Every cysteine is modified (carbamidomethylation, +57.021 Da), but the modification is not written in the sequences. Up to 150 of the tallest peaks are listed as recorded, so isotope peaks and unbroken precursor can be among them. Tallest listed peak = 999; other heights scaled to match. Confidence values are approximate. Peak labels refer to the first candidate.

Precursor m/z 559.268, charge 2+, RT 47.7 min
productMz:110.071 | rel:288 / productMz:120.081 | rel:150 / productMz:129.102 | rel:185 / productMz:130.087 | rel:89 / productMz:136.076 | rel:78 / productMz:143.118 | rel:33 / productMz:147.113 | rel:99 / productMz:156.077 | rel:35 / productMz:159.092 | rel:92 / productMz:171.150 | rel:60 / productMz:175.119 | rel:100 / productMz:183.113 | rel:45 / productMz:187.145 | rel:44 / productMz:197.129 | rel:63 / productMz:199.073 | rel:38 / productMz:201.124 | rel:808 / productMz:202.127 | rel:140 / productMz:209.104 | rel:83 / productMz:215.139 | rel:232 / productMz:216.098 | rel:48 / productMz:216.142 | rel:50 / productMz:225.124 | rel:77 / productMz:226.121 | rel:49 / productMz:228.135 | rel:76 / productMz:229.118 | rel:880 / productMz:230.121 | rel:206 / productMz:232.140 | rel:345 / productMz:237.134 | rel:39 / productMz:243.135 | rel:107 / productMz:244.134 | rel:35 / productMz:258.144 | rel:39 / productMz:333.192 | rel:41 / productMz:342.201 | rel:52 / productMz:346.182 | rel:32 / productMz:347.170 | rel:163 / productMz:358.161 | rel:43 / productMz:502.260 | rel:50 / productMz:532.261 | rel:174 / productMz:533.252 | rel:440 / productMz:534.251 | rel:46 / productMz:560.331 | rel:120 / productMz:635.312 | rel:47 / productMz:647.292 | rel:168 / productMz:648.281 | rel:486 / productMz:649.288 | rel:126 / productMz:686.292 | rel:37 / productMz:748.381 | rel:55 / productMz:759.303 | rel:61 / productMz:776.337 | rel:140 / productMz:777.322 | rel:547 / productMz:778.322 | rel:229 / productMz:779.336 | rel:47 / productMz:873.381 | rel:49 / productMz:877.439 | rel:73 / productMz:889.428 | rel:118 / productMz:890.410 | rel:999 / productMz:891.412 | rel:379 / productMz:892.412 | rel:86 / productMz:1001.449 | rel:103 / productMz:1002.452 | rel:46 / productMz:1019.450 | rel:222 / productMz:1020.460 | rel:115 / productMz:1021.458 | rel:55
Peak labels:
- y1 +R, 175.119
- y2 +G, 232.140
- y3 +N, 346.182
- y4 +W, 532.261
- y5 +D, 647.292
- y6 +E, 776.337
- y7 +L, 889.428
- b2 +VE, 229.118
- b3 +L, 342.201
- y6-NH3, 759.303
- y8-NH3, 1001.449
- a2, 201.124
- internal LED, 358.161
- W immonium, 159.092
- a2 isotope, 202.127
- b2 isotope, 230.121
- y8-NH3 isotope, 1002.452
Hits: {"VELEDWNGR": "99%"}
Explained intensity: 35% | Bond coverage: 7 of 8 | Protein: Fibrinogen gamma chain (FGG, P02679) | Protein positions: 274-282 | Organism: Homo sapiens | Precursor neutral mass: 1116.521 Da

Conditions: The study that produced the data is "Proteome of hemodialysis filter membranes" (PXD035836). Material from Homo sapiens was analysed. Conditions of this sample: material: hemodialysis membrane eluate; clinical group: end stage renal disease; treatment: hemodialysis; extract: chaotropic buffer elution; time: day 9; method: Orbitrap Exploris 480 with FAIMS. The proteins underwent trypsin digestion. Spectra were acquired by HCD fragmentation.